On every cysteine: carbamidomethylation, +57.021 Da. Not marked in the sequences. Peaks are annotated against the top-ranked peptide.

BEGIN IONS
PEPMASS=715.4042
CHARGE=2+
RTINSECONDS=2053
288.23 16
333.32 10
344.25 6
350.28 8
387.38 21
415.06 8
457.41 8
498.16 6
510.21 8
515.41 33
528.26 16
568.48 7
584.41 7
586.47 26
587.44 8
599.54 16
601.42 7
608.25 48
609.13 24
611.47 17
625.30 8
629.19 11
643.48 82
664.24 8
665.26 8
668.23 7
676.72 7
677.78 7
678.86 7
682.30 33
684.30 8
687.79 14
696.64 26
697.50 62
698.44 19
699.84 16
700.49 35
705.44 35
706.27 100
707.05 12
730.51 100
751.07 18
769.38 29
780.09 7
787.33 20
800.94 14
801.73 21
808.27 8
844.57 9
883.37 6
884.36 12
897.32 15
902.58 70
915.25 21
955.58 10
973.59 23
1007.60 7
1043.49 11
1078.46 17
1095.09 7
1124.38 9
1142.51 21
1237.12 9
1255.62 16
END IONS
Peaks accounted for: y2 +LR (288.23); y3 +V (387.38); y4 +Q (515.41); y5 +A (586.47); y6 +G (643.48); y7 +S (730.51); y9 +TA (902.58); y10 +A (973.59); y12^2 +EL (608.25); b3 +LTE (344.25); b4 +L (457.41); b5 +A (528.26); b7 +TA (700.49); b9 +SG (844.57); b11 +AQ (1043.49); b13 +VL (1255.62); y5-H2O (568.48); y10-H2O (955.58); y12-H2O^2 (599.54); b6-H2O (611.47); a6 (601.42); prec-H2O^2 (706.27); y5 M+1 (587.44)
Suggested sequence: LTELATASGAQVLR
Conf.: near certain
Molecular formula: C61H108N18O21; Monoisotopic mass: 1428.7936 Da; Intensity explained: 53%; Cleavages seen: 11 of 13; Measured neutral mass: 1428.794 Da; Order taken from the database: L1-T2, T6-A7

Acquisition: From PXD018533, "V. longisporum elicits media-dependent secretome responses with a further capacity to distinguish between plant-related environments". Organism of origin: Verticillium longisporum. Experimental condition: strain: Vl43; material: culture supernatant (exoproteome); medium: simulated xylem medium; time: 4 days in test medium after 4 days pre-culture. Enzyme used for proteolysis: trypsin. Instrument: LTQ Orbitrap Velos; fragmentation: CID. Expect fragment mass errors of up to 0.5 m/z.